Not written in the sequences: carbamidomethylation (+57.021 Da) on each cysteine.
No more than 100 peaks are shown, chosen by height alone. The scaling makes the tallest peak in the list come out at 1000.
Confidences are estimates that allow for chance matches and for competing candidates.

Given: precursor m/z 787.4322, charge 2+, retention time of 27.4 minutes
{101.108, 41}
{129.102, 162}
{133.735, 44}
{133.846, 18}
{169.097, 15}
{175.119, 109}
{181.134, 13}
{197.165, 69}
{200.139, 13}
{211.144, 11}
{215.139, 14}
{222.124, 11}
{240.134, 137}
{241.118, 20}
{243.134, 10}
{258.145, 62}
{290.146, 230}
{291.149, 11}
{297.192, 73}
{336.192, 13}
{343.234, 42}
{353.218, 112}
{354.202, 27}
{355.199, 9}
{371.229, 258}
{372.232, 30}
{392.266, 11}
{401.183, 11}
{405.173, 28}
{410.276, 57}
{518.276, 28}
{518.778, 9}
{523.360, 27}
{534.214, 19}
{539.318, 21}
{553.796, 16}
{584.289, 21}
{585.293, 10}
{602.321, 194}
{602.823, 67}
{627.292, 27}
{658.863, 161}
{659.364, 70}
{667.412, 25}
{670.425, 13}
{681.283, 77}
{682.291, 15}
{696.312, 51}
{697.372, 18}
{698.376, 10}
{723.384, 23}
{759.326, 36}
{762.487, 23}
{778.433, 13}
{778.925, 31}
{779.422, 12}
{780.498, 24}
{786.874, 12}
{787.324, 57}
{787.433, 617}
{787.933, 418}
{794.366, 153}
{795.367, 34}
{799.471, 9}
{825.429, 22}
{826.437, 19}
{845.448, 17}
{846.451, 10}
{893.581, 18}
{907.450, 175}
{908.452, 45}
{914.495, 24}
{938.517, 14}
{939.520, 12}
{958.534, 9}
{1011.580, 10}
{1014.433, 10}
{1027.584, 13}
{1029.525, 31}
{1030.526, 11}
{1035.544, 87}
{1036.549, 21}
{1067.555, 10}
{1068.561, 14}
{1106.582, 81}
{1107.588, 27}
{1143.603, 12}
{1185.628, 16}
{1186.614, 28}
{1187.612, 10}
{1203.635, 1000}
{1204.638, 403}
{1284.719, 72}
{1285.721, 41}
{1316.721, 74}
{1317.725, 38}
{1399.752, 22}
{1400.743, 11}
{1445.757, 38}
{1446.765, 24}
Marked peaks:
| m/z | ion |
|---|---|
| 175.12 | y1 +R |
| 290.15 | y2 +D |
| 405.17 | y3 +D |
| 534.21 | y4 +E |
| 681.28 | y5 +F |
| 794.37 | y6 +I |
| 907.45 | y7 +I |
| 1035.54 | y8 +K |
| 518.28 | y8++ |
| 1106.58 | y9 +A |
| 553.80 | y9++ |
| 1203.64 | y10 +P |
| 602.32 | y10++ |
| 1316.72 | y11 +I |
| 658.86 | y11++ |
| 1445.76 | y12 +E |
| 723.38 | y12++ |
| 258.15 | b2 +KE |
| 371.23 | b3 +I |
| 539.32 | b5 +PA |
| 667.41 | b6 +K |
| 780.50 | b7 +I |
| 893.58 | b8 +I |
| 1284.72 | b11 +FED |
| 1399.75 | b12 +D |
| 1185.63 | y10-H2O |
| 1186.61 | y10-NH3 |
| 240.13 | b2-H2O |
| 241.12 | b2-NH3 |
| 353.22 | b3-H2O |
| 354.20 | b3-NH3 |
| 762.49 | b7-H2O |
| 101.11 | a1 |
| 343.23 | a3 |
| 778.43 | prec-H2O++ |
| 778.93 | prec-NH3++ |
| 787.43 | prec++ |
| 169.10 | PA internal |
| 200.14 | AK internal |
| 211.14 | IP internal |
| 215.14 | EI-CO internal |
| 243.13 | EI internal |
| 297.19 | PAK internal |
| 410.28 | IPAK internal |
| 523.36 | PAKII internal |
| 670.43 | PAKIIF internal |
| 291.15 | y2 13C |
| 372.23 | b3 13C |
| 518.78 | y8++ 13C |
| 602.82 | y10++ 13C |
| 659.36 | y11++ 13C |
| 682.29 | y5 13C |
| 779.42 | prec-NH3++ 13C |
| 787.93 | prec++ 13C |
| 795.37 | y6 13C |
| 908.45 | y7 13C |
| 1036.55 | y8 13C |
| 1107.59 | y9 13C |
| 1187.61 | y10-NH3 13C |
| 1204.64 | y10 13C |
| 1285.72 | b11 13C |
| 1317.73 | y11 13C |
| 1446.77 | y12 13C |
Suggested sequence: KEIPAKIIFEDDR (confidence 0.99)
PTMs: none
Protein: Adenosine 5'-monophosphoramidase HINT1 (HINT1, P49773)
Residues: 25-37
Organism: Homo sapiens
Neutral mass: 1572.850 Da

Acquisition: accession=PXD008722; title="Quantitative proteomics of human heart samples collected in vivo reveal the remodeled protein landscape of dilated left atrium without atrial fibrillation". The sample originates from Homo sapiens. The enzyme used for digestion was trypsin. MS/MS on Q Exactive, fragmentation by HCD.